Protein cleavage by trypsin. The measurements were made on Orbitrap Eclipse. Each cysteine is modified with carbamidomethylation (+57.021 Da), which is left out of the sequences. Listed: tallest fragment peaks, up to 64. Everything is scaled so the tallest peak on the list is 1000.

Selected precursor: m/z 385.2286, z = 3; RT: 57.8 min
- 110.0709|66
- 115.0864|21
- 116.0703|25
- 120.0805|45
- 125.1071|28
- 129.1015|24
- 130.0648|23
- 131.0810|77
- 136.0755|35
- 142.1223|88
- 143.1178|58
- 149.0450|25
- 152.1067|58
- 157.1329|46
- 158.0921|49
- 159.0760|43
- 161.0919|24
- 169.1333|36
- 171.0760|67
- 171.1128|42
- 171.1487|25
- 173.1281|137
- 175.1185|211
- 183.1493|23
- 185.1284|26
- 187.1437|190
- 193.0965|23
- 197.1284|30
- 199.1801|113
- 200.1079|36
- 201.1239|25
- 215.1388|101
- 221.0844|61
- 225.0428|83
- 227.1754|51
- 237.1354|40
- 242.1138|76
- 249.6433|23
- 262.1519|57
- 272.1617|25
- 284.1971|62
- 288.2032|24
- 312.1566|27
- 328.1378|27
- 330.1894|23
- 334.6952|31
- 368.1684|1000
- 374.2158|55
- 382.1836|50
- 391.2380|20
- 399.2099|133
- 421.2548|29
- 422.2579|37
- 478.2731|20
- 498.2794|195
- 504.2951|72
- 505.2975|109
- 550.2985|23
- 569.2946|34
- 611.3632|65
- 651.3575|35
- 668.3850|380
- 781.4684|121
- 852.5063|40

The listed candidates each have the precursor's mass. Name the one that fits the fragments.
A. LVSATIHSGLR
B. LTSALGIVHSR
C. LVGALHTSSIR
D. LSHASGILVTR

B (LTSALGIVHSR).

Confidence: very high
Marked peaks:
110.0709  imm. H
158.0921  y1-17
175.1185  y1
187.1437  a2
197.1284  b2-18
200.1079  y3^2
215.1388  b2
249.6433  y4^2
262.1519  y2
272.1617  internal SAL
284.1971  internal LGI
334.6952  y6^2
382.1836  y3-17
391.2380  y7^2
399.2099  y3
498.2794  y4
611.3632  y5
651.3575  y6-17
668.3850  y6
781.4684  y7
852.5063  y8